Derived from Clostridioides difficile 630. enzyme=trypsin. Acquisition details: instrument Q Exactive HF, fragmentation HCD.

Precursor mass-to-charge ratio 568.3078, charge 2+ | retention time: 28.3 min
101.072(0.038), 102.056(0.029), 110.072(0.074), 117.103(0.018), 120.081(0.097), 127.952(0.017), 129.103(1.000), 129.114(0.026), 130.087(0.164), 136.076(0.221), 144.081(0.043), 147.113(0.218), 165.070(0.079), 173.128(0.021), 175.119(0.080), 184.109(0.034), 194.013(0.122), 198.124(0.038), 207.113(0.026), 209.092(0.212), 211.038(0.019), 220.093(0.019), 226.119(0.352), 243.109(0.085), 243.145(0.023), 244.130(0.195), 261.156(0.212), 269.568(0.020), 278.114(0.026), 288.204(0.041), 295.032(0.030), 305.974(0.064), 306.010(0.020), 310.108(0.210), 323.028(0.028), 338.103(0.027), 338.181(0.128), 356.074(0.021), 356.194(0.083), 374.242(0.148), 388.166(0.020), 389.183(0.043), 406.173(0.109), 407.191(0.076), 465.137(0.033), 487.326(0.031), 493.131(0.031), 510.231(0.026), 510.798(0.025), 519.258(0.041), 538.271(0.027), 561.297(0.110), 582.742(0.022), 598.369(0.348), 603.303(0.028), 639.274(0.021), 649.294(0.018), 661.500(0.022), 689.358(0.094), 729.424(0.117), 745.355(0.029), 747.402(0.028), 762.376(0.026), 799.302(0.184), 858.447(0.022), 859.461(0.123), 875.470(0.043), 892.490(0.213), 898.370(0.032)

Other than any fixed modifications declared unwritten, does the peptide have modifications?
No reportable modification.

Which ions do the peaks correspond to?
147.113 y1 +K | 261.156 y2 +N | 374.242 y3 +L | 487.326 y4 +I | 729.424 y6 +NQ | 892.490 y7 +Y | 510.798 y8++ +K | 244.130 b2 +DK | 407.191 b3 +Y | 649.294 b5 +NQ | 762.376 b6 +I | 875.470 b7 +L | 129.103 y1-H2O | 130.087 y1-NH3 | 243.145 y2-H2O | 226.119 b2-H2O | 389.183 b3-H2O | 745.355 b6-NH3 | 858.447 b7-NH3 | 356.194 NQI internal | 406.173 YNQ internal | 519.258 YNQI internal | 101.072 immonium Q | 136.076 immonium Y

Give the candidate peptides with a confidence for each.
DKYNQILNK (prob. 0.99)